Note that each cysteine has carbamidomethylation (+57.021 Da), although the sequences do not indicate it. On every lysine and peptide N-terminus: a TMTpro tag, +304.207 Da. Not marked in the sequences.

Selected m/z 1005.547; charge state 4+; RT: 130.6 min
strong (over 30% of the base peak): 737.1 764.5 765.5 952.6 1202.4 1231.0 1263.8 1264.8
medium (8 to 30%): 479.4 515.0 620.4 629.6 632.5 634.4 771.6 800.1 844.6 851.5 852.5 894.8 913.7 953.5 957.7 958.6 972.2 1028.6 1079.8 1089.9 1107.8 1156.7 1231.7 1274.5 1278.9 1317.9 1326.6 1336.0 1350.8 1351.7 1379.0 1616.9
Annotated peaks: 764.5 y(7) | 851.5 y(8) | 952.6 y(9) | 1263.8 y(12) | 632.5 y(12) 2+ | 1350.8 y(13) | 894.8 y(17) 2+ | 1089.9 y(21) 2+ | 1202.4 y(23) 2+ | 1231.0 y(24) 2+ | 1274.5 y(25) 2+ | 1317.9 y(26) 2+ | 634.4 b(3) | 844.6 b(5) | 957.7 b(6) | 479.4 b(6) 2+ | 1028.6 b(7) | 515.0 b(7) 2+ | 1156.7 b(8) | 629.6 b(9) 2+ | 737.1 b(11) 2+ | 1616.9 b(13) | 972.2 b(16) 2+ | 1278.9 b(22) 2+ | 1379.0 b(24) 2+ | 1107.8 b(19)-H2O 2+ | 765.5 y(7) isotope | 852.5 y(8) isotope | 953.5 y(9) isotope | 958.6 b(6) isotope | 1264.8 y(12) isotope
What it could be:
* EVTPILAQTQSSGPQTSTTPQVLSPTITSPPNALPR (prob. 0.90)
PTMs: only the fixed ones
Chemical formula: C169[13C]7H293N45[15N]2O59
Monoisotopic mass: 4018.1547 Da
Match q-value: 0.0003
Taxon: Homo sapiens
Neutral mass: 4018.159 Da
Order not fixed by the main ion series: E1-T3, P4-I5, P14-Q15, S17-T19, P20-V22, P25-I27, P30-R36

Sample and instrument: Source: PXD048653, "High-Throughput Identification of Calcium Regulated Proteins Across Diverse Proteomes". Sampled organism(s): Homo sapiens. Conditions of this sample: strain: HEK293T; material: cell lysate, soluble fraction after heating; treatment: thermal gradient 42-62 °C (PISA); fraction: 3. Digested with trypsin. Instrument: Orbitrap Eclipse, CID. Fragment tolerance: 0.5 m/z.